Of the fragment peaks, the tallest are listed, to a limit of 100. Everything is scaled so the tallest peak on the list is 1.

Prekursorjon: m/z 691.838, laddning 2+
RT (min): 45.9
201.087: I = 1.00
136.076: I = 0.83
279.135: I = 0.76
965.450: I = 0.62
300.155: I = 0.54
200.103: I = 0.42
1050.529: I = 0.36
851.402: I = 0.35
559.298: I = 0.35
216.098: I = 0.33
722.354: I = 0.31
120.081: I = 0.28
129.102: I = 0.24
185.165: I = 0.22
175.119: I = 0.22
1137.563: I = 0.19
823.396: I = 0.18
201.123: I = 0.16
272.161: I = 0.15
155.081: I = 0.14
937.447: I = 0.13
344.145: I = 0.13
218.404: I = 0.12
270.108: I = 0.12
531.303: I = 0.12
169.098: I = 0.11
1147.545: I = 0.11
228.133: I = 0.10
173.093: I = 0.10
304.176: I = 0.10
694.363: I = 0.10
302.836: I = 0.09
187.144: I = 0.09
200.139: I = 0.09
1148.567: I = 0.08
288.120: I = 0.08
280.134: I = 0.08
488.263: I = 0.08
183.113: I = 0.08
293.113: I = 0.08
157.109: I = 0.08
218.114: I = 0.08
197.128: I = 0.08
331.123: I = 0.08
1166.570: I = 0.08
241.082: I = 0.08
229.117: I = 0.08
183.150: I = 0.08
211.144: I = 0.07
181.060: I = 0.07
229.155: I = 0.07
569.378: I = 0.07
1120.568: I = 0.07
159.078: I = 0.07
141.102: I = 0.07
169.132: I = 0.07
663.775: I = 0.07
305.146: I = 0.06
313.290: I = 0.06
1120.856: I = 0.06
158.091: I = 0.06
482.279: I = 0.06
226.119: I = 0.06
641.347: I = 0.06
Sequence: RFPSAYENLSQA
How sure: very high
Mods: none
Intensity explained: 44%
Bonds covered: 8 of 11
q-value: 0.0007
Annotation: 218.114 (y_2), 305.146 (y_3), 304.176 (b_2), 488.263 (b_4), 559.298 (b_5), 722.354 (b_6), 851.402 (b_7), 965.450 (b_8), 200.103 (y_2-H2O), 201.087 (y_2-NH3), 288.120 (y_3-NH3), 1147.545 (b_10-H2O), 531.303 (a_5), 694.363 (a_6), 937.447 (a_8), 120.081 (immonium F), 136.076 (immonium Y)

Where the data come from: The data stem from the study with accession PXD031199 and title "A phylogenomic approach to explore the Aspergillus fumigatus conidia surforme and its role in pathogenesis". Experimental condition: material: conidial surface peptides (trypsin shaving); medium: potato dextrose agar. Proteins were digested with trypsin. The mass spectrometer was Q Exactive HF.